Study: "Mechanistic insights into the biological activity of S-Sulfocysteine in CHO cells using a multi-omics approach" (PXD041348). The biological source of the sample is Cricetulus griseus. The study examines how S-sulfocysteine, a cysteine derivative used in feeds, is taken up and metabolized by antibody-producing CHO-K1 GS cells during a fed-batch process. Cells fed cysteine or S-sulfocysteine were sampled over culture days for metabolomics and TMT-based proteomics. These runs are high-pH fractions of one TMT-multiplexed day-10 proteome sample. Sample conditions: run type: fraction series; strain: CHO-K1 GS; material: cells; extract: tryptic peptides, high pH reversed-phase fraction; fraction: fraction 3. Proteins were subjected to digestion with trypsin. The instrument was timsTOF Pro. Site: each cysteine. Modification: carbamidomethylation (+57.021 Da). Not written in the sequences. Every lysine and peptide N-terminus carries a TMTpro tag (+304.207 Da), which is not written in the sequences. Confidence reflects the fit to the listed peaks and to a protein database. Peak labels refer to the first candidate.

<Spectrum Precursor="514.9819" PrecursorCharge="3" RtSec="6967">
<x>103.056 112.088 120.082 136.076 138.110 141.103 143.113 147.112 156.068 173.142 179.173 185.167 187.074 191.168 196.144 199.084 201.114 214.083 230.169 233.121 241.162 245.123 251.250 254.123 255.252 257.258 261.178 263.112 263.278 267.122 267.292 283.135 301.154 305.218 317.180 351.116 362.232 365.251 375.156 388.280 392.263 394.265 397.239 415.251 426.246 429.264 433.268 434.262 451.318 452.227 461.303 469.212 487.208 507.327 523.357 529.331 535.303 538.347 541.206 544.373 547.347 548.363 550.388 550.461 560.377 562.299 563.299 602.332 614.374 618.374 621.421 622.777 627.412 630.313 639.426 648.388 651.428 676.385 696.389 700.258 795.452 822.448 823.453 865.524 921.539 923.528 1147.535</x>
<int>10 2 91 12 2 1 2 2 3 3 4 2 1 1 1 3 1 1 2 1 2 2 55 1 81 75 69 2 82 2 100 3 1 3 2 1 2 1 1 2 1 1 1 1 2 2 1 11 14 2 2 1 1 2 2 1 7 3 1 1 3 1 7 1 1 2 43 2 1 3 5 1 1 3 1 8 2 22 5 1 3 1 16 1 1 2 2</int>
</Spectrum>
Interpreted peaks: 451.318: y1 +K, 550.388: y2 +V, 621.421: y3 +A, 434.262: b1 +E, 563.299: b2 +E, 676.385: b3 +I, 823.453: b4 +F, 535.303: a2, 648.388: a3, 795.452: a4, 120.082: immonium F
Proposed peptides:
#1 EEIFVAVK: very high
Mods: only the fixed ones | Formula: C60[13C]14H121N11[15N]4O19 | Error: -4.9 ppm | Explained intensity: 27% | Bonds covered: 7 of 7